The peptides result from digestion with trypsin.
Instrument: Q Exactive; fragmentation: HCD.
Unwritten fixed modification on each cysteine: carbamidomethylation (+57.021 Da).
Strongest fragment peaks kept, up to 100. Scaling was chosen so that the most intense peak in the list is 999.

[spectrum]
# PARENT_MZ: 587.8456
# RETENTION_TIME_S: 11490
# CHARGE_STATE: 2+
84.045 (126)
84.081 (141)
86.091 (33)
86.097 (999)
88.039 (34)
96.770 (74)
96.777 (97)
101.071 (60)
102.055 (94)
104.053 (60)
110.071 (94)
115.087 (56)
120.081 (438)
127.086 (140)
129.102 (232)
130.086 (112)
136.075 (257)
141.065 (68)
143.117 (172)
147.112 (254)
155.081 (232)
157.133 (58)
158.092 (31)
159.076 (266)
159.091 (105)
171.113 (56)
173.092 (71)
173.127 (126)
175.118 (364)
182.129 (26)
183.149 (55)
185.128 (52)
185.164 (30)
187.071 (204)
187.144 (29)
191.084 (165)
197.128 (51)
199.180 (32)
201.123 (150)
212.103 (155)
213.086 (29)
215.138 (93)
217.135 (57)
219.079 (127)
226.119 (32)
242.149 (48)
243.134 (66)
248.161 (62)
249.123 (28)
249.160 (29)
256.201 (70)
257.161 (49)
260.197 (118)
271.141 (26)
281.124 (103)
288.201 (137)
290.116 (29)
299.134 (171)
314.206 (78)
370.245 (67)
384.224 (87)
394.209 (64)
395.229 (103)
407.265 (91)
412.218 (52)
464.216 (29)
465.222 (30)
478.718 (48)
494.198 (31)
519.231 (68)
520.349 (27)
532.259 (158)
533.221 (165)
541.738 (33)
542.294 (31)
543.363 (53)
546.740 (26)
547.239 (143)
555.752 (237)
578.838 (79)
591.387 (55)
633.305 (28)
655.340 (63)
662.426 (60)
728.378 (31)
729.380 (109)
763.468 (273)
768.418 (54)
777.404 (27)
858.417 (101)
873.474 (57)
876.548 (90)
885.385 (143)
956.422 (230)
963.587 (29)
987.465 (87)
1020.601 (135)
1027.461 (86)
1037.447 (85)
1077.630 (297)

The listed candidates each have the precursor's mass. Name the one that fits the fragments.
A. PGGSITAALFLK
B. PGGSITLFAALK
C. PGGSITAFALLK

PGGSITAALFLK (A). Match counts for b and y ions: 17 for A, 12 for B and 13 for C.

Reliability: 0.99
Peak labels: imm(K-NH3) 84.081; imm(L/I) 86.097; imm(F) 120.081; a2 127.086; y1-H2O 129.102; y1-NH3 130.086; y1 147.112; b2 155.081; b3 212.103; y2 260.197; a4 271.141; b4-H2O 281.124; b4 299.134; a5 384.224; b5-H2O 394.209; y3 407.265; b5 412.218; y4 520.349; parent-H2O 2+ 578.838; y5 591.387; b8 655.340; y6 662.426; y7 763.468; b9 768.418; y8 876.548; y9 963.587; y10 1020.601; y11 1077.630